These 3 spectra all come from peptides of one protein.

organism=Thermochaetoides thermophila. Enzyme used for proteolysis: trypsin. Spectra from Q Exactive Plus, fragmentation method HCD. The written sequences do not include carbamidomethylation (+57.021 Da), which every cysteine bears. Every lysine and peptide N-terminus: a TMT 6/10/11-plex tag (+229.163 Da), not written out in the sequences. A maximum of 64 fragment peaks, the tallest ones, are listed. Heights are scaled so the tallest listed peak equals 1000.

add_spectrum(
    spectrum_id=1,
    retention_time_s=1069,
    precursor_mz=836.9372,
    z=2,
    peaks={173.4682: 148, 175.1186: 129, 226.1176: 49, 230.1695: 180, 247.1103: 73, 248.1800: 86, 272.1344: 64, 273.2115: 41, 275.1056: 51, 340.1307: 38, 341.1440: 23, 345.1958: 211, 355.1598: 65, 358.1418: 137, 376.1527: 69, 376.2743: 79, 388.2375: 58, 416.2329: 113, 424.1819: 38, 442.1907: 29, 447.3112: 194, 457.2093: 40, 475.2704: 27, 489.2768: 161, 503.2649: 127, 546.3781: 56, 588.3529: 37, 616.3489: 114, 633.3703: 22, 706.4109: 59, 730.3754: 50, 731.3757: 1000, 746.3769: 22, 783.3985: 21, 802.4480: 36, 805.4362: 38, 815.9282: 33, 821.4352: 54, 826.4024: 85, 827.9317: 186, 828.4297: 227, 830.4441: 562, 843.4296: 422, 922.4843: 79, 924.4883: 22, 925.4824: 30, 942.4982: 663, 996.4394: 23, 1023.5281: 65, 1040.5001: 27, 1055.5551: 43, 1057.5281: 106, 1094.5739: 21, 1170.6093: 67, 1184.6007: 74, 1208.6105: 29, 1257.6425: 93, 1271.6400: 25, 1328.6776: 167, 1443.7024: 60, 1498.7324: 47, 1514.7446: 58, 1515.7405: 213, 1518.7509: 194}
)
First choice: DASLDVPQESLNR
Confidence: 99%
Explained peaks: y1+ = 175.1186, internal PQ = 226.1176, whole tag = 230.1695, y2-NH3+ = 272.1344, b1+ = 345.1958, internal PQE = 355.1598, a2+ = 388.2375, b2+ = 416.2329, internal PQES = 442.1907, a3+ = 475.2704, y4+ = 489.2768, b3+ = 503.2649, a4+ = 588.3529, b4+ = 616.3489, b5+ = 731.3757, y6+ = 746.3769, a6+ = 802.4480, y7-NH3+ = 826.4024, p-H2O++ = 827.9317, p-NH3++ = 828.4297, b6+ = 830.4441, y7+ = 843.4296, y8-H2O+ = 924.4883, y8+ = 942.4982, y9-NH3+ = 1040.5001, b8+ = 1055.5551, y9+ = 1057.5281, y10+ = 1170.6093, b9+ = 1184.6007, y11+ = 1257.6425, b10+ = 1271.6400, y12+ = 1328.6776

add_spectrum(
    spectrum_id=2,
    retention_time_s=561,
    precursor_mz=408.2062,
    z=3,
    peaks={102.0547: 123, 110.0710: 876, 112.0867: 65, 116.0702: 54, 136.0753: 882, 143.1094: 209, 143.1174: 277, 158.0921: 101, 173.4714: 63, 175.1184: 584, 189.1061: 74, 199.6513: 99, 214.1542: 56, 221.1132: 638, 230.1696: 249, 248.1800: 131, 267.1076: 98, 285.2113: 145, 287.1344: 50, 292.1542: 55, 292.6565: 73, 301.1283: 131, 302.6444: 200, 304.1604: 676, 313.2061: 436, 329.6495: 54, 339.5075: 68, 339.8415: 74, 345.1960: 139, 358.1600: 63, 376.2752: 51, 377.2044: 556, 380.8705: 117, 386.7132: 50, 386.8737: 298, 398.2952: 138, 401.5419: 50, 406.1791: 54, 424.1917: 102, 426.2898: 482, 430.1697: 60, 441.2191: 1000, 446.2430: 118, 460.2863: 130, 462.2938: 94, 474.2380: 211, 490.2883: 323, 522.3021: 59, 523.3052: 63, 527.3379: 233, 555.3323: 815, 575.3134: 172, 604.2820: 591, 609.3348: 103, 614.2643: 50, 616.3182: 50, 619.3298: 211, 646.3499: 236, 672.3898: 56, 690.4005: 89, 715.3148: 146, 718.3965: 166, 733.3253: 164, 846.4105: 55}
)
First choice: M[+15.9949]LEYHER
Confidence: 99%
Explained peaks: E immonium = 102.0547, H immonium = 110.0710, R-NH3 immonium = 112.0867, Y immonium = 136.0753, y1-NH3+ = 158.0921, y1+ = 175.1184, y3++ = 221.1132, whole tag = 230.1696, internal HE = 267.1076, y2-NH3+ = 287.1344, internal YH = 301.1283, y4++ = 302.6444, y2+ = 304.1604, y5-H2O++ = 358.1600, b1+ = 377.2044, p-CH4SO+++ = 386.8737, y3-NH3+ = 424.1917, b2-CH4SO+ = 426.2898, internal EYH = 430.1697, y3+ = 441.2191, a2+ = 462.2938, b2+ = 490.2883, b3-CH4SO+ = 555.3323, y4+ = 604.2820, b3+ = 619.3298, y5-H2O+ = 715.3148, b4-CH4SO+ = 718.3965, y5+ = 733.3253, y6+ = 846.4105

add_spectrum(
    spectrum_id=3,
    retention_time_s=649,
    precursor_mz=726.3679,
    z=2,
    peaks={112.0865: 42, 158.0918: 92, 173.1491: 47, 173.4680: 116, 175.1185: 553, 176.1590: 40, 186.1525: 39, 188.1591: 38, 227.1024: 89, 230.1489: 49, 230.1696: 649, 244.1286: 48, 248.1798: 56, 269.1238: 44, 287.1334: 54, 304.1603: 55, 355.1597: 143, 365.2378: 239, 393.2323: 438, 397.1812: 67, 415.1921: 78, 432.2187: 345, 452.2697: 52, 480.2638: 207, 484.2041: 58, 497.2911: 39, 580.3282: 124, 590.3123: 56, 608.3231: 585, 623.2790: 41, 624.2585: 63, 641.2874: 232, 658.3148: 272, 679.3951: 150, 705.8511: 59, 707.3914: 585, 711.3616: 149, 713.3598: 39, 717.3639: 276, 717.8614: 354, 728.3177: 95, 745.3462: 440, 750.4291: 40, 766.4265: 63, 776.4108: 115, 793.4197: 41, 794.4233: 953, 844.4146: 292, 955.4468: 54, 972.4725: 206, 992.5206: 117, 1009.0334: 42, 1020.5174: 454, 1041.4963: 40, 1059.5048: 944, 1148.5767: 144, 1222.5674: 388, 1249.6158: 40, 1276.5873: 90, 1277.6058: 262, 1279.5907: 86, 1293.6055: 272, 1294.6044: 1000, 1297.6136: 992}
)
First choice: YSQVSPEQER
Confidence: 99%
Explained peaks: R-NH3 immonium = 112.0865, y1-NH3+ = 158.0918, y1+ = 175.1185, internal PE = 227.1024, whole tag = 230.1696, y2-NH3+ = 287.1334, y2+ = 304.1603, internal PEQ = 355.1597, a1+ = 365.2378, b1+ = 393.2323, y3-NH3+ = 415.1921, y3+ = 432.2187, a2+ = 452.2697, b2+ = 480.2638, internal PEQE = 484.2041, a3+ = 580.3282, b3-H2O+ = 590.3123, b3+ = 608.3231, y5-NH3+ = 641.2874, y5+ = 658.3148, a4+ = 679.3951, b4+ = 707.3914, p-H2O++ = 717.3639, p-NH3++ = 717.8614, y6-NH3+ = 728.3177, y6+ = 745.3462, a5+ = 766.4265, b5-H2O+ = 776.4108, b5+ = 794.4233, y7+ = 844.4146, y8-NH3+ = 955.4468, y8+ = 972.4725, a7+ = 992.5206, b7+ = 1020.5174, y9-H2O+ = 1041.4963, y9+ = 1059.5048, b8+ = 1148.5767

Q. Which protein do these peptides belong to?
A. Eukaryotic translation initiation factor 3 subunit C (NIP1, G0SFL2, Chaetomium thermophilum).

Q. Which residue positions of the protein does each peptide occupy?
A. DASLDVPQESLNR (422-434), YSQVSPEQER (589-598), MLEYHER (653-659).

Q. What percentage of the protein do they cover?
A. 3%, that is 30 of 866 residues.